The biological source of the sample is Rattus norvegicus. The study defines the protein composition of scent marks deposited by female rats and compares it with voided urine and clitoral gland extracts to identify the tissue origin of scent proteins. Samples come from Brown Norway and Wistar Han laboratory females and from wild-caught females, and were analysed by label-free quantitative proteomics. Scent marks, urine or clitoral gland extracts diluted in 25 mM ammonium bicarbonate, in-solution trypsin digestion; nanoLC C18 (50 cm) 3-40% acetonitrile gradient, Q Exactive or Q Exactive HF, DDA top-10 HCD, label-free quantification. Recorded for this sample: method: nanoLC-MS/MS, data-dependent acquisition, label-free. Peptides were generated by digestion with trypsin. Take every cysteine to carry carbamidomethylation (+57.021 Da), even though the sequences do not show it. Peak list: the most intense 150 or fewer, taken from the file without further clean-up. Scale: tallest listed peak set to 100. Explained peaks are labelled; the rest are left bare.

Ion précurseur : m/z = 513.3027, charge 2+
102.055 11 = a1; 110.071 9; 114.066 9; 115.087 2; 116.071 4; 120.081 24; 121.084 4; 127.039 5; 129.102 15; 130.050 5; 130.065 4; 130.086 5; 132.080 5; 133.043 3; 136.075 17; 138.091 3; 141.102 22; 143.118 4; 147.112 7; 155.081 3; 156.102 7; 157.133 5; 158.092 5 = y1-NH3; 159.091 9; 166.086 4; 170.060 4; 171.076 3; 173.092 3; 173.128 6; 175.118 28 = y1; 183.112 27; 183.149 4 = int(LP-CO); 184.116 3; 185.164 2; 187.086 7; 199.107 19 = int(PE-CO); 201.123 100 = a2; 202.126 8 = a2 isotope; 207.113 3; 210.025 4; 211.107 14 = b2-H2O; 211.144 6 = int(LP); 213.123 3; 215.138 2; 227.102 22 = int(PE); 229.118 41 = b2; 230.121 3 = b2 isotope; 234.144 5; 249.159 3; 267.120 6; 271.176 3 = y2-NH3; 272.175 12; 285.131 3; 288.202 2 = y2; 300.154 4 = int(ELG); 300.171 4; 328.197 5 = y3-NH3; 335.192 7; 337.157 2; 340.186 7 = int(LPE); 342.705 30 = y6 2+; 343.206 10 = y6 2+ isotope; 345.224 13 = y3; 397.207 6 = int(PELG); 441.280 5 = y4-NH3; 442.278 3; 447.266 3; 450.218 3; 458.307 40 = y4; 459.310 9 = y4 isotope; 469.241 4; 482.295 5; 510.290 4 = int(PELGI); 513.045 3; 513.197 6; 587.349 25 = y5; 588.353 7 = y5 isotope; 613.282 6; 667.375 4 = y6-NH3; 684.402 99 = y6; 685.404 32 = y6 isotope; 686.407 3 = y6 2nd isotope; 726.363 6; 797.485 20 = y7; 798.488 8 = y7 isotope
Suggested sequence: EVLPELGIR
Probability: 99%
Formula: C46H80N12O14
Calculated mass: 1024.5917 Da
Explained intensity: 65%
Backbone bonds with an ion: 7 of 8
Measured neutral mass: 1024.591 Da
Cleavage: one end was not made by the enzyme